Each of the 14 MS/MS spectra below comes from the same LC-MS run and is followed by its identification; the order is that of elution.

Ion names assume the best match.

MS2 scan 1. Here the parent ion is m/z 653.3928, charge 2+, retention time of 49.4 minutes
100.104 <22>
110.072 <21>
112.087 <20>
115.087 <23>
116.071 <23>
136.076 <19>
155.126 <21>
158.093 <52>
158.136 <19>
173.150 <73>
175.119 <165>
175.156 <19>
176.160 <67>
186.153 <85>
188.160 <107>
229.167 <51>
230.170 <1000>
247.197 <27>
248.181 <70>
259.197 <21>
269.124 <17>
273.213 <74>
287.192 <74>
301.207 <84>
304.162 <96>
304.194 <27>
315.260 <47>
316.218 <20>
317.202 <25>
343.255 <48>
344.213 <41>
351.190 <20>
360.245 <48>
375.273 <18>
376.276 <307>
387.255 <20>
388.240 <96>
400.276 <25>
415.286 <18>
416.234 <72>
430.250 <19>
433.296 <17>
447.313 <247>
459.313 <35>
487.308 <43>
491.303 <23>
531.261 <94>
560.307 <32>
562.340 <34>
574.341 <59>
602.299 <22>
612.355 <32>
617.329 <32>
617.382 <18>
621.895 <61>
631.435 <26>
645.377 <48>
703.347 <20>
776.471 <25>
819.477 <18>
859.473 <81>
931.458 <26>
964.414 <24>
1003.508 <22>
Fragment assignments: 376.276 y1; 447.313 y2; 562.340 y3; 819.477 y6; 287.192 b1; 388.240 b2; 487.308 b3; 574.341 b4; 645.377 b5; 859.473 b7; 259.197 a1; 360.245 a2; 459.313 a3; 617.382 a5; 230.170 intact tag
Putative peptide: [TMT6plex]-GTVSAVDAK[TMT6plex]
Reliability: secure, 99%
Competing matches: none found
Molecular formula: C51[13C]8H102N12[15N]2O18; Bonds covered: 8 of 8
Looks chimeric with: [TMT6plex]-ADDATIDK[TMT6plex] (2+), giving 416.234 b2; 491.303 y2; 531.261 b3; 602.299 b4; 703.347 b5; 776.471 y5; 931.458 b7

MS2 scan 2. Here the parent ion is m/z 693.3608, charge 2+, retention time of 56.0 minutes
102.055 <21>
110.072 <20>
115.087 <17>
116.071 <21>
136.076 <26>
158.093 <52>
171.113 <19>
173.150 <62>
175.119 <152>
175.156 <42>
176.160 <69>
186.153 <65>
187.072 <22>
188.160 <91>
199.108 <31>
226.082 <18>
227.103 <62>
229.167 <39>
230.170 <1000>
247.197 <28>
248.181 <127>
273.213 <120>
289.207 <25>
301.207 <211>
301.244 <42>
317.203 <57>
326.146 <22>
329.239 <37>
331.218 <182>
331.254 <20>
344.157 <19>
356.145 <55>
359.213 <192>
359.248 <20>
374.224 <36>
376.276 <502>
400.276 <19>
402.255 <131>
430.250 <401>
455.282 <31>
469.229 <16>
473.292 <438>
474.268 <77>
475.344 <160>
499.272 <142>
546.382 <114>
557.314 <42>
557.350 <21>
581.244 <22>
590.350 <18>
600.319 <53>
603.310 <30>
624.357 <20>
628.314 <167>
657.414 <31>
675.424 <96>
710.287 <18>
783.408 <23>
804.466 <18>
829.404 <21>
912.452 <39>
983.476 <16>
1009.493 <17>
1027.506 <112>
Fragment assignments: 175.119 y1; 474.268 y4; 603.310 y5; 829.404 y7; 1027.506 y9; 359.213 b1; 557.314 b3; 783.408 b5; 912.452 b6; 158.093 y1-NH3; 344.157 y3-NH3; 1009.493 y9-H2O; 331.218 a1; 102.055 Imm-E; 230.170 intact tag
Putative peptide: [TMT6plex]-EPTPEELGER
Reliability: secure, 98%
Competing matches: none found
Molecular formula: C56[13C]4H97N14[15N]O22; Bonds covered: 5 of 9

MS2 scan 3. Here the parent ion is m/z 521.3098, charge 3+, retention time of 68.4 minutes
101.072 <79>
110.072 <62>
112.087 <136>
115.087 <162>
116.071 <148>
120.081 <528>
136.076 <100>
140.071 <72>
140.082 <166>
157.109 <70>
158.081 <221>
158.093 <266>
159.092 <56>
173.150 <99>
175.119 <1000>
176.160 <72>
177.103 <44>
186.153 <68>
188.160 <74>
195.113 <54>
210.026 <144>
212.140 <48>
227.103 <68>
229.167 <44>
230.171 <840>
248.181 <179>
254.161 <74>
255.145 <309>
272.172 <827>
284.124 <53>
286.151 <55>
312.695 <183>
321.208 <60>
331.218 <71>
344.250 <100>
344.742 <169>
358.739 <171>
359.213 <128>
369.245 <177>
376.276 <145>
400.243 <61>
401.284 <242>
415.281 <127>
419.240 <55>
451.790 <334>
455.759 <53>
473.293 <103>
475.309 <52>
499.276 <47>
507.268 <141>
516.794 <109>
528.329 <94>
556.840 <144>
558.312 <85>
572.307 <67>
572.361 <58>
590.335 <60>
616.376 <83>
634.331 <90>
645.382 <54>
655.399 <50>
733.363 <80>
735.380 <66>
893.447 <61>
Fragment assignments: 175.119 y1; 507.268 y4; 733.363 y6; 359.213 b1; 358.739 b2(2+); 415.281 b3(2+); 528.329 b5(2+); 556.840 b6(2+); 157.109 y1-H2O; 158.093 y1-NH3; 286.151 y2-NH3; 331.218 a1; 284.124 internal-PEG; 101.072 Imm-Q; 112.087 Imm-R-NH3; 120.081 Imm-F; 230.171 intact tag
Putative peptide: [TMT6plex]-EK[TMT6plex]LPEGFQR
Reliability: secure, 98%
Competing matches: none found
Molecular formula: C65[13C]8H118N16[15N]2O19; Bonds covered: 6 of 8
Looks chimeric with: [TMT6plex]-RPWSATSQFPR (3+), giving 272.172 y2; 419.240 y3; 634.331 y5; 735.380 y6; 893.447 y8

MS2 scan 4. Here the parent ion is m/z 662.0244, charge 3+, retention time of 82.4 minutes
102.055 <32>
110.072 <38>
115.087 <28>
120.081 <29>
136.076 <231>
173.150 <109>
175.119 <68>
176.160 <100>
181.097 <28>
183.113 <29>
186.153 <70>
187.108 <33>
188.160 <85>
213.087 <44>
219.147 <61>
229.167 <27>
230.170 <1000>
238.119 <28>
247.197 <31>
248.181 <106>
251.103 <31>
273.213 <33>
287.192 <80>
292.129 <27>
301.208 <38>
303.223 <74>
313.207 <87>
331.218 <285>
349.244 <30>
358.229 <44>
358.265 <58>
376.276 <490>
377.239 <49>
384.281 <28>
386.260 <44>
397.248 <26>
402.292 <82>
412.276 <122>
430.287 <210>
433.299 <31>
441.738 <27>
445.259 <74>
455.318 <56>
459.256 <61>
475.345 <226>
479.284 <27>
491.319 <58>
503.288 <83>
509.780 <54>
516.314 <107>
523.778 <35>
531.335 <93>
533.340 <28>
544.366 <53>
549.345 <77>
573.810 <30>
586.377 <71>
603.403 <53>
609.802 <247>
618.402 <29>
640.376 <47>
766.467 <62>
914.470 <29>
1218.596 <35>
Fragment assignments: 376.276 y1; 475.345 y2; 603.403 y3; 766.467 y4; 377.239 b1; 533.340 b2; 459.256 b6(2+); 523.778 b7(2+); 1218.596 b9; 609.802 b9(2+); 358.265 y1-H2O; 586.377 y3-NH3; 516.314 b2-NH3; 349.244 a1; 102.055 Imm-E; 120.081 Imm-F; 136.076 Imm-Y; 230.170 intact tag
Putative peptide: [TMT6plex]-FRPGTEEGDYQVK[TMT6plex]
Reliability: secure, 99%
Competing matches: none found
Molecular formula: C83[13C]8H140N20[15N]2O27; Bonds covered: 8 of 12

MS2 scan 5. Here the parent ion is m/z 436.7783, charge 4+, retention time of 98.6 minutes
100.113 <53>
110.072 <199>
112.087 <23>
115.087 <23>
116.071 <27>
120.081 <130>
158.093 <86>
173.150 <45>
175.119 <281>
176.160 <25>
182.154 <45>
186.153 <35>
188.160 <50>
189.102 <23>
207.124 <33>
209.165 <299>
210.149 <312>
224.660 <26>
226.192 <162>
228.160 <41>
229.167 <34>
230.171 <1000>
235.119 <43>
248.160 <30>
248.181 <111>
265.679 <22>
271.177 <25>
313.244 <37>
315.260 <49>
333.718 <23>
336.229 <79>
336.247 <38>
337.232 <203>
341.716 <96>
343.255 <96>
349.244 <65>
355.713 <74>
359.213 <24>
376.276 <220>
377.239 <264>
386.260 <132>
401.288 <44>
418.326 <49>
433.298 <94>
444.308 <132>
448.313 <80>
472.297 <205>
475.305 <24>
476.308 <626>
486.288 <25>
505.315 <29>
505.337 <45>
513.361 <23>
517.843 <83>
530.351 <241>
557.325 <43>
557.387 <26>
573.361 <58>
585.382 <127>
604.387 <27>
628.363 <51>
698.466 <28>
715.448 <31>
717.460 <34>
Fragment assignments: 376.276 y1; 433.298 y2; 530.351 y3; 265.679 y3(2+); 444.308 y4(2+); 517.843 y5(2+); 377.239 b1; 476.308 b2; 573.361 b3; 355.713 b4(2+); 349.244 a1; 448.313 a2; 110.072 Imm-H; 120.081 Imm-F; 230.171 intact tag
Putative peptide: [TMT6plex]-FVPHFK[TMT6plex]PGK[TMT6plex]
Reliability: secure, 99%
Competing matches: none found
Molecular formula: C77[13C]12H137N16[15N]3O16; Bonds covered: 8 of 8

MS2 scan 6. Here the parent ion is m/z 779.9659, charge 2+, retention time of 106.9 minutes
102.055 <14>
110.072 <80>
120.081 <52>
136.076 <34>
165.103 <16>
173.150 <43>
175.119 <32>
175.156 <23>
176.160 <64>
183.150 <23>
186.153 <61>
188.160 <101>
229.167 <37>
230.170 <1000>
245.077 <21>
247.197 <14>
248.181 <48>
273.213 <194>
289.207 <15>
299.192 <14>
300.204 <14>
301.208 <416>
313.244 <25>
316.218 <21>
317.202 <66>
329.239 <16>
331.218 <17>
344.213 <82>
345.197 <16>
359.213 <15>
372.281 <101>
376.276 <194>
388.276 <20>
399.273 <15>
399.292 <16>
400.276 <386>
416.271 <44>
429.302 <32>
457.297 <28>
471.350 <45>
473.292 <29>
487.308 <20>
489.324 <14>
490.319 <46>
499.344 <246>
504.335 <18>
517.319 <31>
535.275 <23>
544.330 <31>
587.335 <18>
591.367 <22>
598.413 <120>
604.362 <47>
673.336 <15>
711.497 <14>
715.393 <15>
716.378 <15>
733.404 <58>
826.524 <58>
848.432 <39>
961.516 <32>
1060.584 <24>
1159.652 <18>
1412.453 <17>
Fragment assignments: 376.276 y1; 490.319 y2; 604.362 y3; 733.404 y4; 848.432 y5; 961.516 y6; 1060.584 y7; 1159.652 y8; 301.208 b1; 400.276 b2; 499.344 b3; 598.413 b4; 711.497 b5; 826.524 b6; 473.292 y2-NH3; 587.335 y3-NH3; 715.393 y4-H2O; 716.378 y4-NH3; 273.213 a1; 372.281 a2; 471.350 a3; 245.077 internal-DE; 102.055 Imm-E; 230.170 intact tag
Putative peptide: [TMT6plex]-AVVVLDENNK[TMT6plex]
Reliability: secure, 99%
Competing matches: none found
Molecular formula: C63[13C]8H121N15[15N]2O21; Bonds covered: 9 of 9

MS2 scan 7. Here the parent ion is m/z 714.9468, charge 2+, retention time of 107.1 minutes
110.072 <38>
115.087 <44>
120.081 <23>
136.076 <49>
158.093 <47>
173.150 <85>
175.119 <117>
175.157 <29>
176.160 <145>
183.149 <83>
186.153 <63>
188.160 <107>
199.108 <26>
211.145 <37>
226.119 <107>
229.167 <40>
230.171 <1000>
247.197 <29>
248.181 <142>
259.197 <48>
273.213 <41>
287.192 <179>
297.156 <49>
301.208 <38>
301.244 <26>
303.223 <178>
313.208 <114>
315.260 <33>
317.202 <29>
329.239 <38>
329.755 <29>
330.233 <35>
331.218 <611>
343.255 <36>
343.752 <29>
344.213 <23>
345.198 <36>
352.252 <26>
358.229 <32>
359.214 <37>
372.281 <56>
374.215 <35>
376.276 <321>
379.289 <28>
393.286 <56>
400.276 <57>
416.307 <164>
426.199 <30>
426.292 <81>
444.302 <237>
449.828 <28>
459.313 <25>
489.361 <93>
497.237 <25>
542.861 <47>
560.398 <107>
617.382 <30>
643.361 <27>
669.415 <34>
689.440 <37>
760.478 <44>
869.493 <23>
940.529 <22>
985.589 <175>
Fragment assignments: 376.276 y1; 489.361 y2; 560.398 y3; 689.440 y4; 760.478 y5; 985.589 y7; 331.218 b1; 444.302 b2; 669.415 b4; 869.493 b6; 940.529 b7; 426.292 b2-H2O; 303.223 a1; 416.307 a2; 297.156 internal-PQA; 426.199 internal-PQAE; 497.237 internal-PQAEA; 230.171 intact tag
Putative peptide: [TMT6plex]-TIPQAEALK[TMT6plex]
Reliability: secure, 99%
Competing matches: none found
Molecular formula: C59[13C]8H115N13[15N]2O18; Bonds covered: 7 of 8

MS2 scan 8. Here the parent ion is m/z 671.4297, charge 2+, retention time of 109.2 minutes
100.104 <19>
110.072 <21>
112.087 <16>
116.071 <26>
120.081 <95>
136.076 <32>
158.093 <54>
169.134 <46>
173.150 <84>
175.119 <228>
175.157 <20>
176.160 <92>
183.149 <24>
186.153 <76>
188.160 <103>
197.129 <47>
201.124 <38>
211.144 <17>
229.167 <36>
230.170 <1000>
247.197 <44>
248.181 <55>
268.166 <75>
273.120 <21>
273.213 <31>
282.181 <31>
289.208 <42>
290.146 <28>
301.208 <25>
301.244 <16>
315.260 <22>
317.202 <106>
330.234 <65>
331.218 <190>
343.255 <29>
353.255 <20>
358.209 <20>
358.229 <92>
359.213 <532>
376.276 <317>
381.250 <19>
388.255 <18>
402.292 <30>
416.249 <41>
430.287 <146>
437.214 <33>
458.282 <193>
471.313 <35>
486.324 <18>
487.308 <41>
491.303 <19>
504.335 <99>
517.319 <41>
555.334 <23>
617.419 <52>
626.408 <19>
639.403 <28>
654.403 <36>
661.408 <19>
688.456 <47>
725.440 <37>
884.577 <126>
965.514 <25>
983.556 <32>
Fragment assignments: 376.276 y1; 504.335 y2; 617.419 y3; 688.456 y4; 884.577 y6; 359.213 b1; 458.282 b2; 555.334 b3; 654.403 b4; 725.440 b5; 486.324 y2-H2O; 487.308 y2-NH3; 331.218 a1; 430.287 a2; 626.408 a4; 268.166 internal-PVA; 381.250 internal-PVAI; 230.170 intact tag
Putative peptide: [TMT6plex]-EVPVAIQK[TMT6plex]
Reliability: secure, 99%
Competing matches: none found
Molecular formula: C56[13C]8H110N12[15N]2O16; Bonds covered: 7 of 7

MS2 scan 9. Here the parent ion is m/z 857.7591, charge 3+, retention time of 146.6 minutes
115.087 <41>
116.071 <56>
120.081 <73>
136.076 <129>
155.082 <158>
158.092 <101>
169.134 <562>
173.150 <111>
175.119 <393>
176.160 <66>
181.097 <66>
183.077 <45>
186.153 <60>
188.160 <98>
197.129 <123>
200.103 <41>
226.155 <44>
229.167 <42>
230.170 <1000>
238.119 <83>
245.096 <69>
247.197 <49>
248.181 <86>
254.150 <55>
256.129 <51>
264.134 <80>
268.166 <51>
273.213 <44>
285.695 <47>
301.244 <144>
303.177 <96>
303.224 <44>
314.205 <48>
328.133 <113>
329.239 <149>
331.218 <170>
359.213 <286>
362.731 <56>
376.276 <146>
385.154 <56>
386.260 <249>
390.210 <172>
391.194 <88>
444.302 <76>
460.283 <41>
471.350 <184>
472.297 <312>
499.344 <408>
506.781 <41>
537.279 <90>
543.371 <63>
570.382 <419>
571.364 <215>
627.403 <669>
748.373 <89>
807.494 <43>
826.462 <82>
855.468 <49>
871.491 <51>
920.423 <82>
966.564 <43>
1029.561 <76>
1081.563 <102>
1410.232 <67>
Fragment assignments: 175.119 y1; 303.177 y3; 390.210 y4; 537.279 y5; 329.239 b1; 386.260 b2; 499.344 b3; 570.382 b4; 627.403 b5; 871.491 b7; 1029.561 b9; 158.092 y1-NH3; 748.373 y7-CH4SO; 920.423 y9-CH4SO; 807.494 b7-CH4SO; 301.244 a1; 471.350 a3; 238.119 internal-TGP-H2O; 254.150 internal-GPV; 256.129 internal-TGP; 268.166 internal-PVA; 120.081 Imm-F; 136.076 Imm-Y; 230.170 intact tag
Putative peptide: [TMT6plex]-VGIAGPM[Oxidation]TGPVAQYGDM[Oxidation]QFSGAR
Reliability: secure, 99%
Competing matches: none found
Molecular formula: C108[13C]4H176N29[15N]O35S2; Bonds covered: 11 of 22

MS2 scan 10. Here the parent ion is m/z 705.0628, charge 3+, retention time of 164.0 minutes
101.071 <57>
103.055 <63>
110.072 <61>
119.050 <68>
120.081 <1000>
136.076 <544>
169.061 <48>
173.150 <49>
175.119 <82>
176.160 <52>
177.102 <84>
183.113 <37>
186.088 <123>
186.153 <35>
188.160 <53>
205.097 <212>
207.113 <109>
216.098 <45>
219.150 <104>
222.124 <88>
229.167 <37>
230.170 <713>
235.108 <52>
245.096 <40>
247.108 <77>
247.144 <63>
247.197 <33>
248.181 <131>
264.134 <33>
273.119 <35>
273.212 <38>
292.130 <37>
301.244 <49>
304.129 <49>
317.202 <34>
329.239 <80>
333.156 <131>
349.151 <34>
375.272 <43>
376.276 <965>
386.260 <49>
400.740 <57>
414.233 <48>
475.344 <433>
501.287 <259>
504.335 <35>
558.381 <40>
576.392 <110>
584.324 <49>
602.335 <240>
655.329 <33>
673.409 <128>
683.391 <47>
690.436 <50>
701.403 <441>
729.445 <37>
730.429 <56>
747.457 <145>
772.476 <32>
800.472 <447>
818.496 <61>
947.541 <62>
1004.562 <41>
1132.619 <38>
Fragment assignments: 376.276 y1; 475.344 y2; 576.392 y3; 690.436 y4; 747.457 y5; 818.496 y6; 329.239 b1; 386.260 b2; 501.287 b3; 602.335 b4; 701.403 b5; 800.472 b6; 947.541 b7; 1004.562 b8; 1132.619 b9; 558.381 y3-H2O; 673.409 y4-NH3; 729.445 y5-H2O; 730.429 y5-NH3; 584.324 b4-H2O; 683.391 b5-H2O; 301.244 a1; 772.476 a6; 177.102 internal-FG-CO; 186.088 internal-GQ; 205.097 internal-FG; 207.113 internal-YA-CO; 216.098 internal-NT; 219.150 internal-VF-CO; 235.108 internal-YA; 247.144 internal-VF; 264.134 internal-QY-CO; 273.119 internal-GNT; 292.130 internal-QY; 333.156 internal-FGQ; 349.151 internal-GQY; 101.071 Imm-Q; 120.081 Imm-F; 136.076 Imm-Y; 230.170 intact tag
Putative peptide: [TMT6plex]-VGDTVVFGQYAGNTVK[TMT6plex]
Reliability: secure, 99%
Competing matches: none found
Molecular formula: C90[13C]8H155N21[15N]2O28; Bonds covered: 15 of 15

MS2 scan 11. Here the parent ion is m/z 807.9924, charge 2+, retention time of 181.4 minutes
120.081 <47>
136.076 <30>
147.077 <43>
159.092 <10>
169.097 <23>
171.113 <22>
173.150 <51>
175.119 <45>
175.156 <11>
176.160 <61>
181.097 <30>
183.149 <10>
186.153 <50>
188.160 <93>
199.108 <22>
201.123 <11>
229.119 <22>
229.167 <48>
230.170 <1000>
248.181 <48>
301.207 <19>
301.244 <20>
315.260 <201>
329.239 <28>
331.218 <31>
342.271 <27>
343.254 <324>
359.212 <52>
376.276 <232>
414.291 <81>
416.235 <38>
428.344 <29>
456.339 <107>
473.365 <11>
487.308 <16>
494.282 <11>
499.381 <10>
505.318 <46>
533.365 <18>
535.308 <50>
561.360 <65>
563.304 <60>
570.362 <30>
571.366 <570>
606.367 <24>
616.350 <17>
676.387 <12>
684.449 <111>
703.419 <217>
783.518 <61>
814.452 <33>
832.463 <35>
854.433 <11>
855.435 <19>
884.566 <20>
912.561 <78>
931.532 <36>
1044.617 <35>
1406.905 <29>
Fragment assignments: 376.276 y1; 505.318 y2; 606.367 y3; 703.419 y4; 832.463 y5; 931.532 y6; 1044.617 y7; 343.254 b1; 456.339 b2; 571.366 b3; 684.449 b4; 783.518 b5; 912.561 b6; 487.308 y2-H2O; 814.452 y5-H2O; 315.260 a1; 428.344 a2; 884.566 a6; 171.113 internal-PT-CO; 181.097 internal-PT-H2O; 199.108 internal-PT; 201.123 internal-LD-CO; 229.119 internal-LD; 230.170 intact tag
Putative peptide: [TMT6plex]-LLDIVEPTEK[TMT6plex]
Reliability: secure, 99%
Competing matches: none found
Molecular formula: C68[13C]8H129N13[15N]2O22; Bonds covered: 9 of 9

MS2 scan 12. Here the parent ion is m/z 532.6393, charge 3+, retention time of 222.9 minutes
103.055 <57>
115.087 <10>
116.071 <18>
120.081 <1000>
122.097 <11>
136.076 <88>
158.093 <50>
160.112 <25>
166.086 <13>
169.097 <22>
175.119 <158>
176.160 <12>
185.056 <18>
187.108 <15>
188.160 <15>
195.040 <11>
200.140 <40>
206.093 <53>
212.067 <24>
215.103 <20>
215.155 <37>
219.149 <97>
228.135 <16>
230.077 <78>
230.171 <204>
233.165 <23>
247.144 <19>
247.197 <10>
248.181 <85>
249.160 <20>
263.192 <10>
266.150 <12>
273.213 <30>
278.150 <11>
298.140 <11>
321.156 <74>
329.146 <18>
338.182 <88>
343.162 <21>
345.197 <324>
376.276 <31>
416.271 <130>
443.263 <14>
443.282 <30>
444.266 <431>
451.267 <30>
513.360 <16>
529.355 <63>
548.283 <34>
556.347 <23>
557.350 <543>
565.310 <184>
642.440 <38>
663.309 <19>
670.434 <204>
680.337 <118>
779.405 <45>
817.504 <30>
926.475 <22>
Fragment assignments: 175.119 y1; 338.182 y2; 451.267 y3; 565.310 y4; 680.337 y5; 779.405 y6; 926.475 y7; 345.197 b1; 444.266 b2; 557.350 b3; 670.434 b4; 817.504 b5; 158.093 y1-NH3; 321.156 y2-NH3; 548.283 y4-NH3; 663.309 y5-NH3; 416.271 a2; 529.355 a3; 642.440 a4; 187.108 internal-VD-CO; 200.140 internal-NI-CO; 215.103 internal-VD; 219.149 internal-FV-CO; 228.135 internal-NI; 230.077 internal-DN; 247.144 internal-FV; 329.146 internal-VDN; 343.162 internal-DNI; 120.081 Imm-F; 136.076 Imm-Y; 230.171 intact tag
Putative peptide: [TMT6plex]-DVLLFVDNIYR
Reliability: secure, 99%
Competing matches: none found
Molecular formula: C72[13C]4H119N16[15N]O20; Bonds covered: 10 of 10

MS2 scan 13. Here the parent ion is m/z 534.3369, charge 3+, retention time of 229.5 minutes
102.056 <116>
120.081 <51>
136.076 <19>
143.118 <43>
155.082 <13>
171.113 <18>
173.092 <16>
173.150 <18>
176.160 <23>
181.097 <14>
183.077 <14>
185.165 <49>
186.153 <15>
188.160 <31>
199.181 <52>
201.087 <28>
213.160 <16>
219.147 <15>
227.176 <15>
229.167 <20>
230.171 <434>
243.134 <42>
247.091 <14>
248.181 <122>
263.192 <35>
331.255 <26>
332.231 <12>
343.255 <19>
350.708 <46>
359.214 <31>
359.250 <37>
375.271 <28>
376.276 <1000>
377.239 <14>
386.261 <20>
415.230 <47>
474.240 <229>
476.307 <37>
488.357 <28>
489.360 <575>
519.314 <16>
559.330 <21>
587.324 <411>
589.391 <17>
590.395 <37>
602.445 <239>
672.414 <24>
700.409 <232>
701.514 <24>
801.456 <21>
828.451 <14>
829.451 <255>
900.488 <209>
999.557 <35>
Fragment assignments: 376.276 y1; 489.360 y2; 602.445 y3; 701.514 y4; 359.214 b1; 474.240 b2; 587.324 b3; 700.409 b4; 829.451 b5; 900.488 b6; 999.557 b7; 359.250 y1-NH3; 559.330 a3; 672.414 a4; 801.456 a5; 143.118 internal-AV-CO; 171.113 internal-AV; 173.092 internal-EA-CO; 183.077 internal-EA-H2O; 185.165 internal-VL-CO; 199.181 internal-IL-CO; 201.087 internal-EA; 213.160 internal-VL; 227.176 internal-IL; 243.134 internal-LE; 102.056 Imm-E; 230.171 intact tag
Putative peptide: [TMT6plex]-EDILEAVLLK[TMT6plex]
Reliability: secure, 99%
Competing matches: none found
Molecular formula: C68[13C]8H131N13[15N]2O21; Bonds covered: 9 of 9

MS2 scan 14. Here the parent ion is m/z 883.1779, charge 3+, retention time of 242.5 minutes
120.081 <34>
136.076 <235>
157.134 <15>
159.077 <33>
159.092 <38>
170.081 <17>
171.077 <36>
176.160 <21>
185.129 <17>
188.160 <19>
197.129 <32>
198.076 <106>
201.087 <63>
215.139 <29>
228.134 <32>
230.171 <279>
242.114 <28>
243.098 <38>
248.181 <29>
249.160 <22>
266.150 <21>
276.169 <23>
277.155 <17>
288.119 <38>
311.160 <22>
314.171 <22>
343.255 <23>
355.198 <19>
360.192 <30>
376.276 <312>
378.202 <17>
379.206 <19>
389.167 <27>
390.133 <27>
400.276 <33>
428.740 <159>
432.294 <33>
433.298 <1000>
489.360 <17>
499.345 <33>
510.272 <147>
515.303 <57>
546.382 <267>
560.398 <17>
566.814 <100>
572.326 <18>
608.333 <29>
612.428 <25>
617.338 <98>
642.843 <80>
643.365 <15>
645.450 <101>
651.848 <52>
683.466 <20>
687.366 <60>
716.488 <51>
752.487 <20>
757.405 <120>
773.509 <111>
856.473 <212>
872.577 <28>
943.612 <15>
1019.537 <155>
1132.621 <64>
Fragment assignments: 376.276 y1; 433.298 y2; 546.382 y3; 645.450 y4; 716.488 y5; 773.509 y6; 872.577 y7; 943.612 y8; 343.255 b1; 400.276 b2; 515.303 b3; 572.326 b4; 643.365 b5; 757.405 b6; 856.473 b7; 1019.537 b8; 1132.621 b9; 157.134 internal-LA-CO; 159.077 internal-SA; 185.129 internal-LA; 197.129 internal-LT-H2O; 201.087 internal-AE; 215.139 internal-LT; 228.134 internal-AVG; 249.160 internal-YL-CO; 277.155 internal-YL; 288.119 internal-SAE; 314.171 internal-AEL; 360.192 internal-YLT-H2O; 378.202 internal-YLT; 389.167 internal-TSAE; 136.076 Imm-Y; 230.171 intact tag
Putative peptide: [TMT6plex]-LGDGANVYLTSAELAAVGAVLGK[TMT6plex]
Reliability: secure, 99%
Competing matches: none found
Molecular formula: C113[13C]8H201N27[15N]2O36; Bonds covered: 17 of 22

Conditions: The sample was digested using trypsin. Instrument: Q Exactive HF, HCD.